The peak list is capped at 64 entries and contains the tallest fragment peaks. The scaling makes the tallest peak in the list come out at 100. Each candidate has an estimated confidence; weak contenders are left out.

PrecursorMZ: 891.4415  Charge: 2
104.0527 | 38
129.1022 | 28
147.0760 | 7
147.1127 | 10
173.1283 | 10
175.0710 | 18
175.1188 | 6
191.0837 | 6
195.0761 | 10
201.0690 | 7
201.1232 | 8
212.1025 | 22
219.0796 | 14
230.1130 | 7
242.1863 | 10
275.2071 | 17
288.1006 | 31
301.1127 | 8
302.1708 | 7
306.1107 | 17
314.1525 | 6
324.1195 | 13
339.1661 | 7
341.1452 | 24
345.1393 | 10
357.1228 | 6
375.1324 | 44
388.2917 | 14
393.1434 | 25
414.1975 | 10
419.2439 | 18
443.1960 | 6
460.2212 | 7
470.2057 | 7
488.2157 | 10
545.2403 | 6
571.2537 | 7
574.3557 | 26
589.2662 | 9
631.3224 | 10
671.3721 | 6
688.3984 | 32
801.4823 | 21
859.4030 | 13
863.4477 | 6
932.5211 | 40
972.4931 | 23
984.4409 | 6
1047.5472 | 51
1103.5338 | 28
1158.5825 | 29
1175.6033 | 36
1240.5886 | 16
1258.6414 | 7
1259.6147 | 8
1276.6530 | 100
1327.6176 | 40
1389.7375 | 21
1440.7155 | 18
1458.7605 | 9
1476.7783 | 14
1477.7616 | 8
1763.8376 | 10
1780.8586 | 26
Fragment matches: y1 (147.1127); y2 (275.2071); y3 (388.2917); y5 (574.3557); y6 (688.3984); y7 (801.4823); y8 (932.5211); y9 (1047.5472); y10 (1175.6033); y11 (1276.6530); y12 (1389.7375); y13 (1476.7783); b2 (175.0710); b3 (306.1107); b4 (393.1434); y1-H2O (129.1022); y6-NH3 (671.3721); y10-NH3 (1158.5825); y11-H2O (1258.6414); y13-H2O (1458.7605); b3-H2O (288.1006); b4-H2O (375.1324); b5-H2O (488.2157); b6-H2O (589.2662); a2 (147.0760); internal SL-CO (173.1283); internal SM-CO (191.0837); internal SM-H2O (201.0690); internal SL (201.1232); internal TQ-H2O (212.1025); internal SM (219.0796); internal TQ (230.1130); internal LK (242.1863); internal NGE (301.1127); internal SLT (302.1708); internal TQD (345.1393); internal LNGE (414.1975); immonium M (104.0527)
Candidates: {"SSMSLTQDMLNGELKK": "99%"}
Chemical formula: C73H128N20O27S2
Calculated monoisotopic mass: 1780.8699 Da
Precursor error: -0.8 ppm
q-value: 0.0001
Measured neutral mass: 1780.868 Da
Residues whose order the peaks leave open: G12-E13

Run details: The digesting enzyme was trypsin. For these measurements the instrument was Orbitrap Fusion Lumos.